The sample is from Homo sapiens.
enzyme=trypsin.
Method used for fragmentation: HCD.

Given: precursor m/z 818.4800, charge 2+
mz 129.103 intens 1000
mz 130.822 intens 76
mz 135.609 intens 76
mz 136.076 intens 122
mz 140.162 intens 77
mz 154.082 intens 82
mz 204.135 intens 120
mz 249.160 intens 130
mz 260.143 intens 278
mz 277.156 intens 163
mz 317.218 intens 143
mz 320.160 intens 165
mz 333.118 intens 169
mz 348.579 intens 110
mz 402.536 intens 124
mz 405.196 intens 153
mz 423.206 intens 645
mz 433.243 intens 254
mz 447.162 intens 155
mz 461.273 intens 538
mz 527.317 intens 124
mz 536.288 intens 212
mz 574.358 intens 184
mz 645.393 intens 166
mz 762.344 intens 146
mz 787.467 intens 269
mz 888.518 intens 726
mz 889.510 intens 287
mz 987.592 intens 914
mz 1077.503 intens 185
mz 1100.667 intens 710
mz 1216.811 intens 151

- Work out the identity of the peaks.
  y2 +GK = 204.14, y3 +I = 317.22, y5 +SG = 461.27, y6 +I = 574.36, y9 +GGV = 787.47, y10 +T = 888.52, y11 +V = 987.59, y12 +L = 1100.67, b2 +MK = 260.14, b3 +Y = 423.21, b4 +I = 536.29, y1-H2O = 129.10, b3-H2O = 405.20, internal YI-CO = 249.16, internal YI = 277.16, Y immonium = 136.08

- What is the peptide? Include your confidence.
    MKYILVTGGVISGIGK (prob. 0.99)

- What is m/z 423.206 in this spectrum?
  m/z 423.206 represents b3, namely the first 3 residues (MKY), charge 1+.